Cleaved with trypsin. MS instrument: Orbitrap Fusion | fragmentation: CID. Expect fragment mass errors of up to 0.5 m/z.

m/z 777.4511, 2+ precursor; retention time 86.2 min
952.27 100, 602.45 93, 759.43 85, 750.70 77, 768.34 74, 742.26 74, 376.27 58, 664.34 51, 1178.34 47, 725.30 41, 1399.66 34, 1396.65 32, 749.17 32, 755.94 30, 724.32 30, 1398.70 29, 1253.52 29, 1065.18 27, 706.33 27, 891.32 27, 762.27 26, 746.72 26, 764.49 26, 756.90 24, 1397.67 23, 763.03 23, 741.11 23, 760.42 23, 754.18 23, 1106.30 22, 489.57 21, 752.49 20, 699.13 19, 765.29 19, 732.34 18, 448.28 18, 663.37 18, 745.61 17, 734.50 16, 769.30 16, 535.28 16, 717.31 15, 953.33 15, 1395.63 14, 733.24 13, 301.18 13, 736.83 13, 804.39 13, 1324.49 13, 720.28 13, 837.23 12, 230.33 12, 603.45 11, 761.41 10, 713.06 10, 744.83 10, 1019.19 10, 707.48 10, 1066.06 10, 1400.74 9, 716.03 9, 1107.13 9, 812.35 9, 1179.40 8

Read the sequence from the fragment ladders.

The precursor has m/z 777.4511 and charge 2+, which gives a neutral mass of 1552.888 Da.

Beginning at water plus a proton (19.018), read the y ions from the C-terminus:
y1 376.27: +357.25 = K(+229.16)
y3 602.45: +226.18 = a gap that may be E + P, or L/I + L/I (this step gives no order)
y4 717.31: +114.86 = D
y5 804.39: +87.08 = S
y6 891.32: +86.93 = S
y7 1019.19: +127.87 = Q
y8 1106.30: +87.11 = S
y9 1253.52: +147.22 = F
The last y ion falls 300.37 short of MH+, which corresponds to A with the terminal +229.16

b ions, from the N-terminus, starting at a proton (1.007):
b1 301.18: +300.17 = A with the terminal +229.16
b2 448.28: +147.10 = F
b3 535.28: +87.00 = S
b4 663.37: +128.09 = Q
b6 837.23: +173.86 = a gap consistent with S + S
b7 952.27: +115.04 = D
b8 1065.18: +112.91 = L/I
b9 1178.34: +113.16 = L/I
Going from the last b ion to the whole peptide (MH+ minus water): 357.54 = K(+229.16)

The matching peptide is [TMT6plex]-AFSQSSDLIK[TMT6plex]; 1552.887 Da is its calculated mass. These steps cannot tell L from I.

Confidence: secure, 99%
Peaks accounted for: 952.27 = b7; 602.45 = y3; 768.34 = parent-H2O++; 376.27 = y1; 1178.34 = b9; 1253.52 = y9; 1065.18 = b8; 891.32 = y6; 1106.30 = y8; 732.34 = b5-H2O; 448.28 = b2; 663.37 = b4; 535.28 = b3; 717.31 = y4; 953.33 = b7 13C; 301.18 = b1; 804.39 = y5; 837.23 = b6; 603.45 = y3 13C; 1019.19 = y7; 1066.06 = b8 13C; 1107.13 = y8 13C; 1179.40 = b9 13C